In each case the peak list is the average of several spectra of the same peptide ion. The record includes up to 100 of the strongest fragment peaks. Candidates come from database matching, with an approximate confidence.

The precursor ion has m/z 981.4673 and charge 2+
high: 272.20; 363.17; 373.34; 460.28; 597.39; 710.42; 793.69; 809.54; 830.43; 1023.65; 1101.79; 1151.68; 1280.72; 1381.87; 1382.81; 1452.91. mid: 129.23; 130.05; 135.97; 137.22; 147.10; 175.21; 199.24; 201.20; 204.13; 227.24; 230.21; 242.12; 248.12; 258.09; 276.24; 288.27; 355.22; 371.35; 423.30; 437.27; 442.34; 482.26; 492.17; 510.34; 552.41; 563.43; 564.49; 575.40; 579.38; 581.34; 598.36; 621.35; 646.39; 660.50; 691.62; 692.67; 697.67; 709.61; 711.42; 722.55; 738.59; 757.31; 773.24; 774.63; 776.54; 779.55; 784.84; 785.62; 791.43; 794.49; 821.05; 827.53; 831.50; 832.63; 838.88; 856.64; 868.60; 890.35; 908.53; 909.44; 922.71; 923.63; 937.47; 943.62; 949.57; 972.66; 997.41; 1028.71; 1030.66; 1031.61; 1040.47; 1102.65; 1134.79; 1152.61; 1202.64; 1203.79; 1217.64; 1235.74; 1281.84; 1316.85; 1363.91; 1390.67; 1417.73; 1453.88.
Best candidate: SC[Carbamidomethyl]DFATEQTLVLHSPEK
Match probability: 0.99
Modifications: carbamidomethylation on C2; Formula: C84H132N22O30S; Share of listed intensity explained: 44%; Cleavages seen: 15 of 16; Order not fixed by the main ion series: S1-C2
Labelled peaks:
y(1)-18	129.23
y(1)	147.10
b(2)-18	230.21
b(2)	248.12
y(2)	276.24
y(3)-18	355.22
b(3)	363.17
y(3)	373.34
y(4)	460.28
a(4)	482.26
b(4)-18	492.17
b(4)	510.34
y(5)-18	579.38
b(5)	581.34
y(5)	597.39
y(5) isotope	598.36
y(12)(2+)	691.62
y(6)	710.42
y(6) isotope	711.42
y(7)	809.54
y(8)	922.71
precursor-18(2+)	972.66
y(9)	1023.65
b(9)	1040.47
y(10)	1151.68
y(10) isotope	1152.61
y(11)	1280.72
y(11) isotope	1281.84
y(12)	1381.87
y(12) isotope	1382.81
y(13)	1452.91
y(13) isotope	1453.88

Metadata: The specimen is from Zea mays. Fragmentation technique: HCD. Fragment masses are of low resolution, good to about 0.5 m/z.